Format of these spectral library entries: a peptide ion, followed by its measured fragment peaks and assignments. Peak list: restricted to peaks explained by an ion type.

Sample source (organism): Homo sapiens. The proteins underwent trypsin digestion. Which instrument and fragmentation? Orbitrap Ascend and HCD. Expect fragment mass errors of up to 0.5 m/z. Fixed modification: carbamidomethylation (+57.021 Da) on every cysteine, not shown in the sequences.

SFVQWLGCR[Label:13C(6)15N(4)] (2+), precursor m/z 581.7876
```text
120.1(201) = F immonium
159.0(178) = W immonium
185.0(311) = y1
207.0(741) = a2
235.1(517) = b2
402.1(441) = y3
515.3(432) = y4
701.4(966) = y5
812.4(139) = y6-NH3
829.5(1000) = y6
928.5(431) = y7
```
Posterior probability: 0.99